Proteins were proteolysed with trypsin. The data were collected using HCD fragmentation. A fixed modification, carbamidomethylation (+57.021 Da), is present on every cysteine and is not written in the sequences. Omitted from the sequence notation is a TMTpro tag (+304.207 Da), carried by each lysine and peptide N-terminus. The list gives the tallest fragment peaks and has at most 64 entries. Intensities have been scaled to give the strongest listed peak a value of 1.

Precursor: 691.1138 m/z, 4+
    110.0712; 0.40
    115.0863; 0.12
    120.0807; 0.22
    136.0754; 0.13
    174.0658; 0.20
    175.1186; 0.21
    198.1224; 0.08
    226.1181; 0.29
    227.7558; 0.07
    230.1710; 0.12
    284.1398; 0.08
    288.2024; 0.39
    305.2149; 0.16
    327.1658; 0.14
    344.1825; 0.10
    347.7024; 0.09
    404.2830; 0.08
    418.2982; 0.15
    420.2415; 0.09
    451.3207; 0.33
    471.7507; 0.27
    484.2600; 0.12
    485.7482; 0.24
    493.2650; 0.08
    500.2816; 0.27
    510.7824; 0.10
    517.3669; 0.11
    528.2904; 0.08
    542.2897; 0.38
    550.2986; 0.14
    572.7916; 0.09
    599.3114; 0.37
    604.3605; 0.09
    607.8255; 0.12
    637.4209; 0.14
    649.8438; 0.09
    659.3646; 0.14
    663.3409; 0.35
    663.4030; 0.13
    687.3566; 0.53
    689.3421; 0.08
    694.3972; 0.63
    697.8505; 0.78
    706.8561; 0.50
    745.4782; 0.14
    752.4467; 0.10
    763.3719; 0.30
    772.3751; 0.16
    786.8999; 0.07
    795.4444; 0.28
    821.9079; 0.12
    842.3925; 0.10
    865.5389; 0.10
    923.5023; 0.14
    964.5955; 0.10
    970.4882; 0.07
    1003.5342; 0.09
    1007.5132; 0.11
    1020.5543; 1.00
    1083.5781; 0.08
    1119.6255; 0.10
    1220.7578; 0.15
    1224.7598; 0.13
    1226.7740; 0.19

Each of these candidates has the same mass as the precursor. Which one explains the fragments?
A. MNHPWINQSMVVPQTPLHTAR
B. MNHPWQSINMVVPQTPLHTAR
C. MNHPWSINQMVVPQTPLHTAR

Answer: A

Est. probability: 0.99
Identified fragments: y9 1020.55 | b9-18(2+) 697.85 | y6 694.40 | b3 687.36 | b9(2+) 706.86 | immonium H 110.07 | b6(2+) 542.29 | b7(2+) 599.31 | b8(2+) 663.34 | b10-18(2+) 763.37 | PQ internal 226.12 | y7 795.44 | b5(2+) 485.75 | y1 175.12 | whole tag 305.21 | b10(2+) 772.38 | PQT internal 327.17 | a3 659.36 | b2 550.30 | y8 923.50 | y4 484.26 | b11(2+) 821.91 | y10 1119.63 | y9(2+) 510.78 | b3(2+) 344.18 | y9-17 1003.53 | y6(2+) 347.70 | PQ-28 internal 198.12 | PW internal 284.14 | b6 1083.58 | b5 970.49